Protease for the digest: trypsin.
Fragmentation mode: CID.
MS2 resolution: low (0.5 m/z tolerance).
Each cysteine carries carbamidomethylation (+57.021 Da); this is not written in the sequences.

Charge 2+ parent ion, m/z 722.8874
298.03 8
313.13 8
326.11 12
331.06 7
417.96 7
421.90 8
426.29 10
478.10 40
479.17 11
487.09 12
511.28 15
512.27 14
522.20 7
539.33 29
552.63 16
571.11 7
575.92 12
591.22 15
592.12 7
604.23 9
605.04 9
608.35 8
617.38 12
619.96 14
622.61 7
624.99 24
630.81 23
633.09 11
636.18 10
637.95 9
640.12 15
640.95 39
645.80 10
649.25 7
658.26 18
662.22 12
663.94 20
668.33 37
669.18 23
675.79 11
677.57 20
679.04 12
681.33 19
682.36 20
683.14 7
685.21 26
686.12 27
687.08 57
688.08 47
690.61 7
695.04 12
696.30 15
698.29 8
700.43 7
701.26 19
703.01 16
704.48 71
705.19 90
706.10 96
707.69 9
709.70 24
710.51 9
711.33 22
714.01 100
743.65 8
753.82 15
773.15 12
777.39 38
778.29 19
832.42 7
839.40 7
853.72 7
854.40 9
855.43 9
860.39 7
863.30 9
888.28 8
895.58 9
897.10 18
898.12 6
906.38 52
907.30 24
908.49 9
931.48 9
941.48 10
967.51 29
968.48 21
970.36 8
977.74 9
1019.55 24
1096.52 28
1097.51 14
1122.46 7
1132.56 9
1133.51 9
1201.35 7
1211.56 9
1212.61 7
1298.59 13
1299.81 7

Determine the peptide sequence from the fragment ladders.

Converting the precursor at m/z 722.8874 (2+) to neutral mass gives 1443.760 Da.

In the y series, reading runs from the C-terminus and begins at water plus a proton (19.018):
y? 478.10: +459.08 = an open gap
y? 591.22: +113.12 = L/I
y? 777.39: +186.17 = W
y? 906.38: +128.99 = E
y? 1019.55: +113.17 = L/I
y? 1132.56: +113.01 = L/I
From the last y ion up to MH+: 312.21 = tentatively R + R

Reading the b ions from the N-terminus, with a proton (1.007) as the start:
b? 313.13: +312.12 = tentatively R + R
b? 426.29: +113.16 = L/I
b? 539.33: +113.04 = L/I
b? 668.33: +129.00 = E
b? 854.40: +186.07 = W
b? 967.51: +113.11 = L/I
b? 1096.52: +129.01 = E
b? 1211.56: +115.04 = D
b? 1298.59: +87.03 = S
From the end of the b ladder to the whole peptide (MH+, less water): 128.17 = K/Q

These singly charged ions give only part of the sequence: (312.12 Da)LLEWLEDS(K/Q). Any L could be I.

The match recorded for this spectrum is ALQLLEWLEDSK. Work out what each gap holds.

312.12 = ALQ (calculated 312.180)
Calculated mass 1443.761 Da; observed 1443.760 Da.

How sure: very high
Peak annotations:
313.13: b3
331.06: y3-H2O
426.29: b4
478.10: y4
479.17: y4 iso1
511.28: a5
522.20: b5-NH3
539.33: b5
591.22: y5
592.12: y5 iso1
630.81: y10++
668.33: b6
714.01: parent-H2O++
777.39: y6
778.29: y6 iso1
854.40: b7
888.28: y7-H2O
906.38: y7
907.30: y7 iso1
967.51: b8
968.48: b8 iso1
1019.55: y8
1096.52: b9
1097.51: b9 iso1
1132.56: y9
1211.56: b10
1212.61: b10 iso1
1298.59: b11